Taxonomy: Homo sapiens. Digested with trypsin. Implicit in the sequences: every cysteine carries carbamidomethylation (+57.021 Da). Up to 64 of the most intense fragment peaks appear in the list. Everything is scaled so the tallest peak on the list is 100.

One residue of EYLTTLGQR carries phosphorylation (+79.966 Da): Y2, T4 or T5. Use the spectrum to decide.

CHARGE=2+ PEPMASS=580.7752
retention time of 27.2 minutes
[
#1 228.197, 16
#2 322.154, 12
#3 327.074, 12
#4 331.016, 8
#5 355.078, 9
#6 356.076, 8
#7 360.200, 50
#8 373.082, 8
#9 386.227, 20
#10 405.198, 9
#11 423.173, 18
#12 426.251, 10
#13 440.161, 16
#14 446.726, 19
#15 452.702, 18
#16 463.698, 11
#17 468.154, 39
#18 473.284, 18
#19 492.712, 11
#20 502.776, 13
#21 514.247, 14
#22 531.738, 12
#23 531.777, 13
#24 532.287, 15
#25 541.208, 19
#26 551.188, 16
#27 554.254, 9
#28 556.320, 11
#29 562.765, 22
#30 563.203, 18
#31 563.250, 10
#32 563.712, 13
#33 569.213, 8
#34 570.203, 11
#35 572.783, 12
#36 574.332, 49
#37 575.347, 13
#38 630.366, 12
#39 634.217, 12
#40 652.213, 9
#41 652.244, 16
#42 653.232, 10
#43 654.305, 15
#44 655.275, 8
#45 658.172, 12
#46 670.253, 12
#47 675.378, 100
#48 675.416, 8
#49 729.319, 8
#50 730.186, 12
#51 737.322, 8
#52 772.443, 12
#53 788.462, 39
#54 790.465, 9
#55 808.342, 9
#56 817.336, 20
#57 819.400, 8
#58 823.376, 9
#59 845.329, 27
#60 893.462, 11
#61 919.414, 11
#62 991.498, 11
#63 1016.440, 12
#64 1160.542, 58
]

The site is Y2, and the peptide is written EY(+79.97)LTTLGQR. Y2, not T4, is consistent with b2 at 373.082, y6 at 675.378 and y7 at 788.462. For y5 at 574.332, y6 at 675.378 and y7 at 788.462, Y2 gives a match and placement on T5 gives none.

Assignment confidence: 0.99
Assigned peaks: y3 360.200, y4 473.284, y5 574.332, y6 675.378, y7 788.462, b2 373.082, y5-18 556.320, y7-17(2+) 386.227, b3-18 468.154, b5-18 670.253, precursor 1160.542